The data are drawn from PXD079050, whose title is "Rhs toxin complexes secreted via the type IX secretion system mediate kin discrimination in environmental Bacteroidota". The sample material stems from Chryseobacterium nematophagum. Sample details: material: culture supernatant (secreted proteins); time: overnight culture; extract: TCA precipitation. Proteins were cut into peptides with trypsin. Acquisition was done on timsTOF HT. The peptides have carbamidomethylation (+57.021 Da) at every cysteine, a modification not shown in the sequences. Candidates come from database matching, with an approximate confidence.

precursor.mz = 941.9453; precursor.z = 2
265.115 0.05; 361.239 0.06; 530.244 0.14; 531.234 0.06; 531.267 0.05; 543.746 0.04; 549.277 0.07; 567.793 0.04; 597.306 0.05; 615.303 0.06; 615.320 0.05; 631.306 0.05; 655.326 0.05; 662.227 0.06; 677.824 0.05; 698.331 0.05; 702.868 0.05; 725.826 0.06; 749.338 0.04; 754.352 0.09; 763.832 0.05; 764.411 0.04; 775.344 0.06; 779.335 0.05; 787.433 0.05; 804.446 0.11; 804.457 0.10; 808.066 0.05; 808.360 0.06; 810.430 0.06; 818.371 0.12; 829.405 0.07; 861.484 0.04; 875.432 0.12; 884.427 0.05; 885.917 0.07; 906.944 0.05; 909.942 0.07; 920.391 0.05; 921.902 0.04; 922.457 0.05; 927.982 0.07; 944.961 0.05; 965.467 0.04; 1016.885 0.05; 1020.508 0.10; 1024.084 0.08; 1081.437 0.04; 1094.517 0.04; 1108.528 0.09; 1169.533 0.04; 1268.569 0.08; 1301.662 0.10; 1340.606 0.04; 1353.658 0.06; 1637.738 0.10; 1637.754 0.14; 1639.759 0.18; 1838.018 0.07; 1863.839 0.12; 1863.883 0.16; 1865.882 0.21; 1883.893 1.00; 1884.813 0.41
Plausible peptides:
- MLLQ[+0.9840]GACSGCPSSTATLK, probability 50%
- anything else, probability 50%
Fragment ions: y3 = 361.239; b6-H2O = 597.306; b6 = 615.320; b7 = 775.344; y8-NH3 = 787.433; y8 = 804.446; y11 = 1108.528; y12 = 1268.569